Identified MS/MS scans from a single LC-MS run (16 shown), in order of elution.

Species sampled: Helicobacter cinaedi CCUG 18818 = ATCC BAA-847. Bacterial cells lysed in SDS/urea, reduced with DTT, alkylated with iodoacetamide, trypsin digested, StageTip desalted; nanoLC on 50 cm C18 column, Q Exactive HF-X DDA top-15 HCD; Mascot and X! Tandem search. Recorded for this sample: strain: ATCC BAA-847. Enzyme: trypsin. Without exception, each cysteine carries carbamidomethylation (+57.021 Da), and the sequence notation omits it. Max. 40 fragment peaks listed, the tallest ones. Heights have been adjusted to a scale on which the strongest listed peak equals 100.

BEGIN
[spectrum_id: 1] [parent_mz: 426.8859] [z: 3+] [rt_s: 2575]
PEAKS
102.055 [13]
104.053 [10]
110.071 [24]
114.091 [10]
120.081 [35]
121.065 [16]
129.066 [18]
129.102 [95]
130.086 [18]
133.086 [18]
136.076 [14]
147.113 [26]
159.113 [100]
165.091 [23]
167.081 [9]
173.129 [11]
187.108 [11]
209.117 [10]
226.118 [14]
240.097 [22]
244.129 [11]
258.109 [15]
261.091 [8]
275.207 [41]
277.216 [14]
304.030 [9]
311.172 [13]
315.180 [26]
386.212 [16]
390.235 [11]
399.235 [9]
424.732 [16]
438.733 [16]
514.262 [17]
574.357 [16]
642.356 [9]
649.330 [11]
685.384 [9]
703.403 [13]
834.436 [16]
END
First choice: SVEQMEALDKK selected as M+1, probability 99%
Elemental formula: C53H92N14O20S
Monoisotopic mass: 1276.6333 Da
Share of listed intensity explained: 48%
From protein: Adenylate kinase (adk, A0AAI8MM36)
Taxon: Helicobacter cinaedi
Precursor neutral mass: 1277.636 Da (M+1 peak)
What each peak is: imm. E at 102.055, imm. M at 104.053, y1-H2O at 129.102, y1-NH3 at 130.086, y1 at 147.113, a2 at 159.113, b2 at 187.108, y2 at 275.207, y3 at 390.235, y5 at 574.357, y6-H2O at 685.384, y6 at 703.403, y7 at 834.436

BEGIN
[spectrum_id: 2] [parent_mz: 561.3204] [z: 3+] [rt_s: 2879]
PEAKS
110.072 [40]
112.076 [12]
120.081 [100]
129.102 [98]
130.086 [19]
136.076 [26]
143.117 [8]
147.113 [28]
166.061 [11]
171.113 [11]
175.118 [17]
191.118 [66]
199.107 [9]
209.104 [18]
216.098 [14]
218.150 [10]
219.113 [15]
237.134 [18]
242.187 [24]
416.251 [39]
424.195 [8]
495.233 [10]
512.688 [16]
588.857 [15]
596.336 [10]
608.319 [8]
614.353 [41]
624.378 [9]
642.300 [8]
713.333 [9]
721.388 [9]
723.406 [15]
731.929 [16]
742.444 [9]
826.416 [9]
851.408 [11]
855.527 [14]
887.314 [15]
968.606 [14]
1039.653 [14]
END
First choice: AFNTAHAILKPTPTAK selected as M+1, probability 99%
Elemental formula: C77H125N21O21
Monoisotopic mass: 1679.9359 Da
Share of listed intensity explained: 81%
From protein: Endonuclease MutS2 (mutS2, A0AAI8MNX1)
Taxon: Helicobacter cinaedi
Precursor neutral mass: 1680.939 Da (M+1 peak)
What each peak is: imm. H at 110.072, imm. F at 120.081, y1-H2O at 129.102, y1-NH3 at 130.086, y1 at 147.113, PT-CO internal at 171.113, a2 at 191.118, PT internal at 199.107, AH internal at 209.104, NT internal at 216.098, y2 at 218.150, b2 at 219.113, LK internal at 242.187, y4 at 416.251, NTAH internal at 424.195, y11²⁺ at 588.857, y6-H2O at 596.336, y6 at 614.353, y12²⁺ at 624.378, b6 at 642.300, b7 at 713.333, b14-H2O²⁺ at 723.406, y14²⁺ at 731.929, y7 at 742.444, b8 at 826.416, y8 at 855.527, y9 at 968.606, y10 at 1039.653

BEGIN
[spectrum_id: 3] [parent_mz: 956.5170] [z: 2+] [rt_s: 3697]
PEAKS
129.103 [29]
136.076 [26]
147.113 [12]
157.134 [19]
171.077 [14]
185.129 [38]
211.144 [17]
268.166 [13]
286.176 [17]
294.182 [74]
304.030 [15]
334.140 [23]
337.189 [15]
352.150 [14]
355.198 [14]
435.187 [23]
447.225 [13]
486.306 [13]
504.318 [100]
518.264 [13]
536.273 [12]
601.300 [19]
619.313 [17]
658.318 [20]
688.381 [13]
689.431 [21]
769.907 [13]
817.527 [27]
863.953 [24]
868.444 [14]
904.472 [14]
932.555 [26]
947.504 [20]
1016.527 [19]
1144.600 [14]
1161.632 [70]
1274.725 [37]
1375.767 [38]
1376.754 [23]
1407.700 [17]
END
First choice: IATSYTINDDKGKPIFK selected as M+1, probability 99%
Elemental formula: C87H139N21O27
Monoisotopic mass: 1910.0149 Da
Share of listed intensity explained: 80%
From protein: Outer membrane protein (HCBAA847_1133, A0AAI8QH29)
Taxon: Helicobacter cinaedi
Precursor neutral mass: 1911.019 Da (M+1 peak)
What each peak is: y1-H2O at 129.103, imm. Y at 136.076, y1 at 147.113, a2 at 157.134, b2 at 185.129, PI internal at 211.144, b3-H2O at 268.166, b3 at 286.176, y2 at 294.182, TSY-H2O internal at 334.140, TSY internal at 352.150, b4-H2O at 355.198, y4-H2O at 486.306, y4 at 504.318, b5-H2O at 518.264, b5 at 536.273, b6-H2O at 619.313, y12²⁺ at 688.381, y6 at 689.431, y13²⁺ at 769.907, y7 at 817.527, y15²⁺ at 863.953, y8 at 932.555, parent-NH3²⁺ at 947.504, y10-NH3 at 1144.600, y10 at 1161.632, y11 at 1274.725, y12 at 1375.767, b13 at 1407.700

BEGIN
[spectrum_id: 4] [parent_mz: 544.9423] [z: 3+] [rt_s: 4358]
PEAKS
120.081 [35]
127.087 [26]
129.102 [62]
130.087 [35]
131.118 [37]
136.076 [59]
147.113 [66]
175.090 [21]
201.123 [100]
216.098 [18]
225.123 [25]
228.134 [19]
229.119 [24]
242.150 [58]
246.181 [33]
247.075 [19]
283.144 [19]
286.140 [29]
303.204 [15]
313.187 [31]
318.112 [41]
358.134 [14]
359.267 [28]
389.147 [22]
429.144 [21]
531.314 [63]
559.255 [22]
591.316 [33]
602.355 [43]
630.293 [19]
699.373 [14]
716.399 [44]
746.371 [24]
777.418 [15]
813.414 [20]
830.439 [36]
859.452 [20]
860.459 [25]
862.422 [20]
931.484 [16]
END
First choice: IQAMDAATNNAGDLVK selected as M+1, probability 99%
Elemental formula: C67H114N20O25S
Monoisotopic mass: 1630.7985 Da
Share of listed intensity explained: 69%
From protein: ATP synthase gamma chain (atpG, A0AAI8QGD5)
Taxon: Helicobacter cinaedi
Precursor neutral mass: 1631.805 Da (M+1 peak)
What each peak is: y1-H2O at 129.102, y1-NH3 at 130.087, y1 at 147.113, DL-CO internal at 201.123, TN internal at 216.098, b2-NH3 at 225.123, DL internal at 229.119, b2 at 242.150, y2 at 246.181, MD internal at 247.075, GDL internal at 286.140, b3 at 313.187, AMD internal at 318.112, NAGD internal at 358.134, y3 at 359.267, AMDA internal at 389.147, y5 at 531.314, b5 at 559.255, y6 at 602.355, b6 at 630.293, y7-NH3 at 699.373, y7 at 716.399, y8-NH3 at 813.414, y8 at 830.439, y9 at 931.484

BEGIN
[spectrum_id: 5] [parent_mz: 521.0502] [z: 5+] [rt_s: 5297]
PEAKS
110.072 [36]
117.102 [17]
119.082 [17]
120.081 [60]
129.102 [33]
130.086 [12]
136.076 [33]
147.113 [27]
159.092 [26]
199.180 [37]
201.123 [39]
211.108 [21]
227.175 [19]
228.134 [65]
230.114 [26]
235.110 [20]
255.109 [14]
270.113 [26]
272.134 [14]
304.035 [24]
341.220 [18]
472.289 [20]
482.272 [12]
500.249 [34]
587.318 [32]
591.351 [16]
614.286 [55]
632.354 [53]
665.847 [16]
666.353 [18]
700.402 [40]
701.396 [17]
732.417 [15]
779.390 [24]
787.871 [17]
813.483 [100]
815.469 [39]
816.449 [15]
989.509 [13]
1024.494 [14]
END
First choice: DRVENPSDIDFWHSFEVHKDK selected as M+1, probability 90%
Elemental formula: C116H166N32O37
Monoisotopic mass: 2599.2092 Da
Share of listed intensity explained: 30%
Precursor neutral mass: 2600.215 Da (M+1 peak)
What each peak is: imm. H at 110.072, imm. F at 120.081, y1-H2O at 129.102, y1-NH3 at 130.086, y1 at 147.113, imm. W at 159.092, b2-NH3 at 255.109, b2 at 272.134, b4 at 500.249, b5 at 614.286, y12²⁺ at 787.871, y8 at 989.509

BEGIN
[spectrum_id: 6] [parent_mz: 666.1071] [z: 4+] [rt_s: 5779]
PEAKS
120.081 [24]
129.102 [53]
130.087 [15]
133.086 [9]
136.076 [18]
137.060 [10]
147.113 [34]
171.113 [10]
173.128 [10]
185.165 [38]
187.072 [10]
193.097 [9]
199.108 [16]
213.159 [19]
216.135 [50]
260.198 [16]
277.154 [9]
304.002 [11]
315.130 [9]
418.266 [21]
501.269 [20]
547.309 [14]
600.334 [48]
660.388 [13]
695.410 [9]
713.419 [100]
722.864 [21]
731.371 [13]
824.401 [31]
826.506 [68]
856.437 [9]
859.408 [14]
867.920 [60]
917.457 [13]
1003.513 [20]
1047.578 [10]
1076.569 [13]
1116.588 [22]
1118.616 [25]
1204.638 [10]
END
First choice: KGESVVLLVSGEQEQCQKLESALK selected as M+2, probability 99%
Elemental formula: C113H195N31O40S
Monoisotopic mass: 2658.3898 Da
Share of listed intensity explained: 72%
Precursor neutral mass: 2660.399 Da (M+2 peak)
What each peak is: y1-H2O at 129.102, y1-NH3 at 130.087, y1 at 147.113, VL-CO internal at 185.165, GE internal at 187.072, VL internal at 213.159, y2 at 260.198, GEQ internal at 315.130, y4 at 418.266, b5 at 501.269, y5 at 547.309, b6 at 600.334, y6 at 660.388, b7-H2O at 695.410, b7 at 713.419, y12-NH3²⁺ at 722.864, y12²⁺ at 731.371, y14²⁺ at 824.401, b8 at 826.506, y15-NH3²⁺ at 859.408, y15²⁺ at 867.920, y16²⁺ at 917.457, y9 at 1076.569, y10 at 1204.638

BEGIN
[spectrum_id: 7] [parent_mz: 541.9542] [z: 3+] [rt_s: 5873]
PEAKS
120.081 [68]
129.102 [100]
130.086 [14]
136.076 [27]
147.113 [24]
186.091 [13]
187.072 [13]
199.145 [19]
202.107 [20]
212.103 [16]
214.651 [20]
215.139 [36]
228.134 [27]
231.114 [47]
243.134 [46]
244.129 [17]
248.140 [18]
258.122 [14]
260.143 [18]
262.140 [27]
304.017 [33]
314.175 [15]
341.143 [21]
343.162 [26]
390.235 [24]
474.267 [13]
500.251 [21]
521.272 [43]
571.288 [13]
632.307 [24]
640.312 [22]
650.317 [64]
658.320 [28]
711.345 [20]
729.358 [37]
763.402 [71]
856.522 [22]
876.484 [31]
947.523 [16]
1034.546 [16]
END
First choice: QFLEASALLEMKDK selected as M+1, probability 99%
Elemental formula: C72H119N17O23S
Monoisotopic mass: 1621.8385 Da
Share of listed intensity explained: 68%
From protein: SPFH/Band 7/PHB domain protein (HCCG_00097, A0ABN0B825)
Taxon: Helicobacter cinaedi
Precursor neutral mass: 1622.841 Da (M+1 peak)
What each peak is: imm. F at 120.081, y1-H2O at 129.102, y1-NH3 at 130.086, y1 at 147.113, LE-CO internal at 215.139, LE internal at 243.134, y2-H2O at 244.129, a2 at 248.140, b2-H2O at 258.122, MK internal at 260.143, y2 at 262.140, y3 at 390.235, y8²⁺ at 474.267, b4-H2O at 500.251, y4 at 521.272, b5-H2O at 571.288, y5-H2O at 632.307, y5 at 650.317, b6-H2O at 658.320, b7-H2O at 729.358, y6 at 763.402, y7 at 876.484, y8 at 947.523, y9 at 1034.546

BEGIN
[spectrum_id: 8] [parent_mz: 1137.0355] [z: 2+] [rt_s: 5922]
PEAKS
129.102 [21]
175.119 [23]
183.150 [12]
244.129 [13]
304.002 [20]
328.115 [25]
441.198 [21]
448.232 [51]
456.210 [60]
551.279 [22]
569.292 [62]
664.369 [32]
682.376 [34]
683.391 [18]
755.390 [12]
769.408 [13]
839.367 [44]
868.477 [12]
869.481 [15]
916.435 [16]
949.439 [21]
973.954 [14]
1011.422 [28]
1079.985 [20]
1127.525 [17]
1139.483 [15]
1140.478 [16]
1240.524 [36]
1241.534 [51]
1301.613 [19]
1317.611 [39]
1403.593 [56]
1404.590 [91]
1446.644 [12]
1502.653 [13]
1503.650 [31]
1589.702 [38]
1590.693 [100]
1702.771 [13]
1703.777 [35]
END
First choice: IPDDKLSVYTQGDFEDLCR selected as M+2, probability 99%
Elemental formula: C98H151N25O35S
Monoisotopic mass: 2270.0525 Da
Share of listed intensity explained: 82%
From protein: Threonine--tRNA ligase (thrS, A0AAI8QHB7)
Taxon: Helicobacter cinaedi
Precursor neutral mass: 2272.056 Da (M+2 peak)
What each peak is: y1 at 175.119, a2 at 183.150, DK internal at 244.129, PDD internal at 328.115, b4 at 441.198, y3 at 448.232, PDDK internal at 456.210, b5-H2O at 551.279, b5 at 569.292, b6-H2O at 664.369, b6 at 682.376, b7 at 769.408, y6 at 839.367, b8 at 868.477, b8 13C at 869.481, y8 at 1011.422, parent-NH3²⁺ at 1127.525, y9 at 1139.483, y9 13C at 1140.478, y10 at 1240.524, y10 13C at 1241.534, y11 at 1403.593, y11 13C at 1404.590, y12 at 1502.653, y12 13C at 1503.650, y13 at 1589.702, y13 13C at 1590.693, y14 at 1702.771, y14 13C at 1703.777

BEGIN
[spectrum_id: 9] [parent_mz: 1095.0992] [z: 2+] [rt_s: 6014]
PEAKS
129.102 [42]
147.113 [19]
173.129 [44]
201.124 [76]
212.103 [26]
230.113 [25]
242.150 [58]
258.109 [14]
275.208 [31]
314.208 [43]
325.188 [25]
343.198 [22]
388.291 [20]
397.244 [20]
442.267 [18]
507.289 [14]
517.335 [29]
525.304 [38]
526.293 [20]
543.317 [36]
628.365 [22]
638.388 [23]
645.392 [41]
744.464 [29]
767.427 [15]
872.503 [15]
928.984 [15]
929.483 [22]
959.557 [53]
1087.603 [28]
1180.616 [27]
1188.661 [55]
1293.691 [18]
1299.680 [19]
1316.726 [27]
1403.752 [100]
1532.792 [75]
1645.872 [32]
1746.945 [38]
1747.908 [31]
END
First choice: SLIQTLESQTQSQVQEIKK selected as M+1, probability 99%
Elemental formula: C93H162N26O34
Monoisotopic mass: 2187.1747 Da
Share of listed intensity explained: 90%
From protein: Zinc ribbon domain protein (HCBAA847_0271, A0AAI8ML17)
Taxon: Helicobacter cinaedi
Precursor neutral mass: 2188.184 Da (M+1 peak)
What each peak is: y1-H2O at 129.102, y1 at 147.113, a2 at 173.129, b2 at 201.124, QT-H2O internal at 212.103, QT internal at 230.113, IQ internal at 242.150, QE internal at 258.109, y2 at 275.208, b3 at 314.208, IQT-H2O internal at 325.188, IQT internal at 343.198, y3 at 388.291, b4 at 442.267, y4 at 517.335, b5-H2O at 525.304, b5-NH3 at 526.293, b5 at 543.317, y5-NH3 at 628.365, b6-H2O at 638.388, y5 at 645.392, y6 at 744.464, b7-H2O at 767.427, y16-H2O²⁺ at 928.984, y16-NH3²⁺ at 929.483, y8 at 959.557, y9 at 1087.603, y10 at 1188.661, y11-NH3 at 1299.680, y11 at 1316.726, y12 at 1403.752, y13 at 1532.792, y14 at 1645.872, y15 at 1746.945

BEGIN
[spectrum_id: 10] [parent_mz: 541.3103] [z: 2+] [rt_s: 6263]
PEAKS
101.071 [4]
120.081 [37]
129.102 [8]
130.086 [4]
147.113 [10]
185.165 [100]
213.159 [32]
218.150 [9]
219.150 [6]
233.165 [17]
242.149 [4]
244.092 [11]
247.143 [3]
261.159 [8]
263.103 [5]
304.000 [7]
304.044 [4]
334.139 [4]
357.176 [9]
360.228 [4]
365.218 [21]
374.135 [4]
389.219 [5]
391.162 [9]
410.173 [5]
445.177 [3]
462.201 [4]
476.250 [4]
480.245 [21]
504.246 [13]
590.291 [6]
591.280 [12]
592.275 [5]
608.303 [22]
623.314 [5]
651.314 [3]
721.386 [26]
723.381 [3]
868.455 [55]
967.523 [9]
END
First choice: IVFLQDFAK selected as M+1, probability 99%
Elemental formula: C53H81N11O13
Monoisotopic mass: 1079.6015 Da
Share of listed intensity explained: 92%
Precursor neutral mass: 1080.606 Da (M+1 peak)
What each peak is: imm. Q at 101.071, imm. F at 120.081, y1-H2O at 129.102, y1-NH3 at 130.086, y1 at 147.113, a2 at 185.165, b2 at 213.159, y2 at 218.150, VF-CO internal at 219.150, FL-CO internal at 233.165, LQ internal at 242.149, QD internal at 244.092, VF internal at 247.143, FL internal at 261.159, DF internal at 263.103, DFA internal at 334.139, LQD internal at 357.176, b3 at 360.228, y3 at 365.218, FLQ internal at 389.219, QDF internal at 391.162, QDFA internal at 462.201, y4 at 480.245, FLQD internal at 504.246, y5-H2O at 590.291, y5-NH3 at 591.280, y5 at 608.303, y6 at 721.386, y7 at 868.455, y8 at 967.523

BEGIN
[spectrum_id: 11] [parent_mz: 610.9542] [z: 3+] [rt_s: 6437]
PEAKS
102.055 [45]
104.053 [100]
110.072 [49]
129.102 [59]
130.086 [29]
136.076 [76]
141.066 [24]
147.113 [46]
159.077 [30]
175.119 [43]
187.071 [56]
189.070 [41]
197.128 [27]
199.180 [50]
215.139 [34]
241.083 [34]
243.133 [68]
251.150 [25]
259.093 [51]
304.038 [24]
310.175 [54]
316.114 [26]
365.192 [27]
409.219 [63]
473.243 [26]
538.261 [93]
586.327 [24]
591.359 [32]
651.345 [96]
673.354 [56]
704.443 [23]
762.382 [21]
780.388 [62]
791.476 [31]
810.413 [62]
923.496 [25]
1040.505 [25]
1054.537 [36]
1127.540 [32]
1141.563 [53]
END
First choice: MGEEELSMLHSLYYK selected as M+1, probability 99%
Elemental formula: C81H124N18O26S2
Monoisotopic mass: 1828.8376 Da
Share of listed intensity explained: 46%
Precursor neutral mass: 1829.841 Da (M+1 peak)
What each peak is: imm. E at 102.055, imm. M at 104.053, imm. H at 110.072, y1-H2O at 129.102, y1-NH3 at 130.086, imm. Y at 136.076, y1 at 147.113, b2 at 189.070, y2 at 310.175, GEE internal at 316.114, y3 at 473.243, y4 at 586.327, y5 at 673.354, y6 at 810.413, y7 at 923.496, y8 at 1054.537, y9 at 1141.563

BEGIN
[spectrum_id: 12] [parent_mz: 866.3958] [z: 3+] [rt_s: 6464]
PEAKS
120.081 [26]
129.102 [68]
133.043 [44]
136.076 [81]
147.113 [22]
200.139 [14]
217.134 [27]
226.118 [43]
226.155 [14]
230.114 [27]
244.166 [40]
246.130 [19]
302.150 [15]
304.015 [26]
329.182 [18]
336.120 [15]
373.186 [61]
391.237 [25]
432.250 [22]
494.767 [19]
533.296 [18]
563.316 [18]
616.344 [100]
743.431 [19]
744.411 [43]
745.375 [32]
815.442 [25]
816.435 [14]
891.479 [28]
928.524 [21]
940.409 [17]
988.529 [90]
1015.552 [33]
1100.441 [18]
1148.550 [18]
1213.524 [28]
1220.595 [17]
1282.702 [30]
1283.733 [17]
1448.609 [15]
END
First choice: KTCIGCGYCLYACPFGAPQFPK selected as M+2, probability 99%
Elemental formula: C116H171N29O31S4
Monoisotopic mass: 2594.1579 Da
Share of listed intensity explained: 65%
From protein: Formate dehydrogenase beta subunit (fdhB, A0AAI8MMX7)
Taxon: Helicobacter cinaedi
Precursor neutral mass: 2596.166 Da (M+2 peak)
What each peak is: imm. F at 120.081, y1-H2O at 129.102, imm. C(cam) at 133.043, imm. Y at 136.076, y1 at 147.113, PQ internal at 226.118, y2-H2O at 226.155, y2 at 244.166, PFG internal at 302.150, PQF internal at 373.186, y3 at 391.237, y9²⁺ at 494.767, y5 at 616.344, y7 at 744.411, y8 at 891.479, b8 at 940.409, y9 at 988.529, b9 at 1100.441, y10 at 1148.550, b10 at 1213.524

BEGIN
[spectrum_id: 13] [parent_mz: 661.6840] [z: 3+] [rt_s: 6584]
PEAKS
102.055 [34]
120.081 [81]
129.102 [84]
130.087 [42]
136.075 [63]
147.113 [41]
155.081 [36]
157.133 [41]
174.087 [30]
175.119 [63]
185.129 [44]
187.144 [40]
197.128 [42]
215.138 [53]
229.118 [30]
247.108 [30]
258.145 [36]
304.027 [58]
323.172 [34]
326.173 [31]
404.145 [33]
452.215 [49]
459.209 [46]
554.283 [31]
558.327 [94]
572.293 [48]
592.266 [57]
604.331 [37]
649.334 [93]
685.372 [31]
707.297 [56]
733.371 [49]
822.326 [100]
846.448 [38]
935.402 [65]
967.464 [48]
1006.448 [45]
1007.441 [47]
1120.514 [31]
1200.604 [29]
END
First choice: ITELDLPPQELESEIQK selected as M+1, probability 99%
Elemental formula: C87H144N20O32
Monoisotopic mass: 1981.0256 Da
Share of listed intensity explained: 46%
From protein: Pyridoxine 5'-phosphate synthase (pdxJ, A0AAI8QHU6)
Taxon: Helicobacter cinaedi
Precursor neutral mass: 1982.030 Da (M+1 peak)
What each peak is: imm. E at 102.055, y1-H2O at 129.102, y1-NH3 at 130.087, y1 at 147.113, a2 at 187.144, b2-H2O at 197.128, b2 at 215.138, y2-NH3 at 258.145, PPQ internal at 323.172, b3-H2O at 326.173, PPQE internal at 452.215, TELD internal at 459.209, b5-H2O at 554.283, b5 at 572.293, y5 at 604.331, y11²⁺ at 649.334, b6 at 685.372, y6 at 733.371, y7 at 846.448, y10 at 1200.604

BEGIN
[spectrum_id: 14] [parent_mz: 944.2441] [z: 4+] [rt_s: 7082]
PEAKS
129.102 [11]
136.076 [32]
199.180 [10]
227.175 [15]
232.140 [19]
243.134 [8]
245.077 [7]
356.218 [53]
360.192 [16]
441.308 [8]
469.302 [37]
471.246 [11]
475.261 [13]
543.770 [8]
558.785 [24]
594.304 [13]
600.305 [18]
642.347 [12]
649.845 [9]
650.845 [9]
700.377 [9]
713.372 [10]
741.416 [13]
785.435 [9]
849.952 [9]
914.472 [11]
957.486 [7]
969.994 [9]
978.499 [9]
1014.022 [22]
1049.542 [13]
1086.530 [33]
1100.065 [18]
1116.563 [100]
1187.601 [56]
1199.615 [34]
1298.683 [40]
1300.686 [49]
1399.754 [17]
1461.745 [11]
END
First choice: KVEN(deam)GIVTDEIVYLTAAQEEGLVIAPASTAVDKDGR selected as M+1, probability 90%
Elemental formula: C164H270N42O59
Monoisotopic mass: 3771.9418 Da
Share of listed intensity explained: 79%
From protein: Multifunctional fusion protein (rpoB, A0ABN0B7Z4)
Taxon: Helicobacter cinaedi
Precursor neutral mass: 3772.947 Da (M+1 peak)
What each peak is: imm. Y at 136.076, y2 at 232.140, EI internal at 243.134, EN(deam) internal at 245.077, y4 at 475.261, b10²⁺ at 543.770, y11²⁺ at 558.785, y12²⁺ at 594.304, b11²⁺ at 600.305, b6 at 642.347, b12²⁺ at 649.845, y13²⁺ at 650.845, y14²⁺ at 700.377, b7 at 741.416, y16²⁺ at 785.435, y17²⁺ at 849.952, y18²⁺ at 914.472, b9 at 957.486, y19-NH3²⁺ at 969.994, y19²⁺ at 978.499, y20²⁺ at 1014.022, y21²⁺ at 1049.542, b10 at 1086.530, y22²⁺ at 1100.065, y11 at 1116.563, y12 at 1187.601, b11 at 1199.615, b12 at 1298.683, y13 at 1300.686, y14 at 1399.754, b13 at 1461.745

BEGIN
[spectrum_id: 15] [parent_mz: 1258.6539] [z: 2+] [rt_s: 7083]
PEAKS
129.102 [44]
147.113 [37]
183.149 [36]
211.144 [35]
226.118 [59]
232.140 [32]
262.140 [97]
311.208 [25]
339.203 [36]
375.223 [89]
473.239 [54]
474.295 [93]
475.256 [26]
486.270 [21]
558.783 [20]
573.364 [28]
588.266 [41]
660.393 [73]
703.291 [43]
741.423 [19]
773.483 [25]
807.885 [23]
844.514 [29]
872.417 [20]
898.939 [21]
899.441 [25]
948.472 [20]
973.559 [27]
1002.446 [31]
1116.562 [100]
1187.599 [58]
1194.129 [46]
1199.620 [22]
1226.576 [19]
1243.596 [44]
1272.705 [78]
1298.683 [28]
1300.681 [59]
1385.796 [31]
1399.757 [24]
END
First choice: GAPLFDDDGNKIGEIEALSVVIDK selected as M+1, probability 99%
Elemental formula: C111H179N27O39
Monoisotopic mass: 2514.2853 Da
Share of listed intensity explained: 68%
From protein: Cobalt-zinc-cadmium resistance protein (czcB, A0AAI8QG27)
Taxon: Helicobacter cinaedi
Precursor neutral mass: 2515.293 Da (M+1 peak)
What each peak is: y1-H2O at 129.102, y1 at 147.113, PL-CO internal at 183.149, PL internal at 211.144, b3 at 226.118, y2 at 262.140, a4 at 311.208, b4 at 339.203, y3 at 375.223, PLFD internal at 473.239, y4 at 474.295, b5 at 486.270, y5 at 573.364, PLFDD internal at 588.266, y6 at 660.393, PLFDDD internal at 703.291, y7 at 773.483, y8 at 844.514, y9 at 973.559, y22²⁺ at 1194.129, b12-NH3 at 1226.576, b12 at 1243.596, y12 at 1272.705, y13 at 1385.796

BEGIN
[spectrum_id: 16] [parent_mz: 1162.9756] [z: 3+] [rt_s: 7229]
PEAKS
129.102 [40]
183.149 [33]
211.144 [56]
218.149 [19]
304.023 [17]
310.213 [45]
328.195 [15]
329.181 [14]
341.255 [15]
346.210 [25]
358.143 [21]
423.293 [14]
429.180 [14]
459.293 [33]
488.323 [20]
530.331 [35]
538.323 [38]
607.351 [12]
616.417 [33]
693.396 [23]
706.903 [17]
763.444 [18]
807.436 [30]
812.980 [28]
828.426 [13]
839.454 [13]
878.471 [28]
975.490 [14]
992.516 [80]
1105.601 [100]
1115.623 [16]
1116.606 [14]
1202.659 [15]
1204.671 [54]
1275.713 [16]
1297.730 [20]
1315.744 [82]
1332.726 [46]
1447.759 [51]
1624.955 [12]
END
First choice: KIVFKPMEAASLPLVLDSVDGAVINANYALQAK selected as M+1, probability 99%
Elemental formula: C159H261N39O46S
Monoisotopic mass: 3484.9004 Da
Share of listed intensity explained: 92%
From protein: Lipoprotein (HCBAA847_2157, A0AAI8QI34)
Taxon: Helicobacter cinaedi
Precursor neutral mass: 3485.905 Da (M+1 peak)
What each peak is: y1-H2O at 129.102, LP-CO internal at 183.149, LP internal at 211.144, y2 at 218.149, PLV internal at 310.213, y3-NH3 at 329.181, b3 at 341.255, y3 at 346.210, PME internal at 358.143, PMEA internal at 429.180, y4 at 459.293, b4 at 488.323, y5 at 530.331, PLVLD internal at 538.323, b5 at 616.417, y6 at 693.396, b13²⁺ at 706.903, b14²⁺ at 763.444, y7 at 807.436, b15²⁺ at 812.980, y8 at 878.471, y9-NH3 at 975.490, y9 at 992.516, y10 at 1105.601, b10 at 1115.623, b11 at 1202.659, y11 at 1204.671, y12 at 1275.713, b12-H2O at 1297.730, b12 at 1315.744, y13 at 1332.726, y14 at 1447.759, b15 at 1624.955